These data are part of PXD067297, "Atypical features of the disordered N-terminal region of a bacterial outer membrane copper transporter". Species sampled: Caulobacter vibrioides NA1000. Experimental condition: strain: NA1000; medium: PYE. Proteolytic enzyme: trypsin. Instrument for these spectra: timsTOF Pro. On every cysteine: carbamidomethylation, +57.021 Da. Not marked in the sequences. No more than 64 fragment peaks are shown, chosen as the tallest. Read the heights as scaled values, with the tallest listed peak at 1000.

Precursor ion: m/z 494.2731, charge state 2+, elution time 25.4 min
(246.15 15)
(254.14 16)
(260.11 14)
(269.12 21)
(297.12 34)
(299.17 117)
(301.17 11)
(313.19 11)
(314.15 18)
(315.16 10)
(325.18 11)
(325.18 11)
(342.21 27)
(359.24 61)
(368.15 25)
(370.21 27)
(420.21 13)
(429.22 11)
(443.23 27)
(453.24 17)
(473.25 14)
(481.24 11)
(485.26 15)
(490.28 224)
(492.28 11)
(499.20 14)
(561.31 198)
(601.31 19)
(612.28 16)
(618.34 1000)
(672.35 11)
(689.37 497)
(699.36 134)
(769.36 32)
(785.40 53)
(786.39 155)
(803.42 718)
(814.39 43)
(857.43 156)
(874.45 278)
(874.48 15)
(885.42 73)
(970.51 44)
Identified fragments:
| m/z | ion |
|---|---|
| 246.15 | y2 |
| 359.24 | y3 |
| 490.28 | y4 |
| 561.31 | y5 |
| 618.34 | y6 |
| 689.37 | y7 |
| 803.42 | y8 |
| 874.45 | y9 |
| 299.17 | b3 |
| 370.21 | b4 |
| 342.21 | y3-NH3 |
| 473.25 | y4-NH3 |
| 601.31 | y6-NH3 |
| 672.35 | y7-NH3 |
| 786.39 | y8-NH3 |
| 857.43 | y9-NH3 |
| 481.24 | b6-NH3 |
| 612.28 | b7-NH3 |
| 260.11 | internal GAM |
| 314.15 | internal ANAG |
Best hit: LANAGAMLAR
Assignment confidence: high, 99%
Modified residues: none
Mass error: -1.5 ppm
Share of listed intensity explained: 85%
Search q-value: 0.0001
From protein: Thiol:disulfide interchange protein dsbA (CCNA_00379, A0A0H3C562)
Protein positions: 90-99
Measured neutral mass: 986.532 Da
Order not fixed by the main ion series: A9-R10